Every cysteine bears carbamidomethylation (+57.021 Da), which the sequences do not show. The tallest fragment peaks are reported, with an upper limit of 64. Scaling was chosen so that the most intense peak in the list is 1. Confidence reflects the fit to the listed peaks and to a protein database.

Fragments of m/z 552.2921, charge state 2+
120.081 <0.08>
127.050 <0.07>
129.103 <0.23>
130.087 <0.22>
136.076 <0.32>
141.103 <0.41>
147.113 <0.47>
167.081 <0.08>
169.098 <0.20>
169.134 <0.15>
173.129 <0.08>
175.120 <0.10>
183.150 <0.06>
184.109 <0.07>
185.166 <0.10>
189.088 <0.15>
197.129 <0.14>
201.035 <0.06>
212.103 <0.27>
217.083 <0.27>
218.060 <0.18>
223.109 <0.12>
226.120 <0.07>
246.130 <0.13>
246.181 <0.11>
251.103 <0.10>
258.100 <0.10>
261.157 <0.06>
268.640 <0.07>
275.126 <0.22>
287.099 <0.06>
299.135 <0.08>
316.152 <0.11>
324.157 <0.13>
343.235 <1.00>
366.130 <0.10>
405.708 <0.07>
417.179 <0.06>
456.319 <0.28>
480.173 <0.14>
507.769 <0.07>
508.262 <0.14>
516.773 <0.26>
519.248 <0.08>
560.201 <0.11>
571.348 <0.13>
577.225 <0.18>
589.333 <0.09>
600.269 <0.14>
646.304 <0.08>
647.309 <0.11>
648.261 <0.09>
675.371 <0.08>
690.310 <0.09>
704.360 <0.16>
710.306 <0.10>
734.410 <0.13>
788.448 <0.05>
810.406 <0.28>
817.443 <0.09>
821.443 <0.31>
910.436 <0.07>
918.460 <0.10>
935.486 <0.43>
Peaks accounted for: 129.10 [y1-H2O], 130.09 [y1-NH3], 136.08 [Y immonium], 141.10 [a2], 147.11 [y1], 169.10 [b2], 169.13 [int PV-CO], 184.11 [int PN-CO], 197.13 [int PV], 212.10 [int PN], 223.11 [int SY-CO], 246.18 [y2], 251.10 [int SY], 299.14 [int PNS], 343.24 [y3], 366.13 [int SYD], 456.32 [y4], 480.17 [int NSYD], 507.77 [y9-H2O^2], 508.26 [y9-NH3^2], 516.77 [y9^2], 571.35 [y5], 577.23 [int PNSYD], 648.26 [b6], 690.31 [int PNSYDI], 734.41 [y6], 821.44 [y7], 918.46 [y8-NH3], 935.49 [y8]
Proposed peptides:
1. APNSYDIPVK 0.99
Matched intensity: 63%; Cleavages seen: 9 of 9; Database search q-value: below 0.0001; Protein's organism: Bombyx mori; Measured neutral mass: 1102.570 Da

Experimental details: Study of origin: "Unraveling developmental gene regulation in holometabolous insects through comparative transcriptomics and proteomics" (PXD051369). Organism(s): Bombyx mori. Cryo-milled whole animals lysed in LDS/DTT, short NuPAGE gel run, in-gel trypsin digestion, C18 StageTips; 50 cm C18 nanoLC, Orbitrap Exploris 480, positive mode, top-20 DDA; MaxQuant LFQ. Conditions of this sample: material: whole animal; time: pupa, day 3 post-pupation; stage: pupa. The proteins had been digested by trypsin. For these measurements the instrument was Orbitrap Exploris 480 and fragmentation was done by HCD.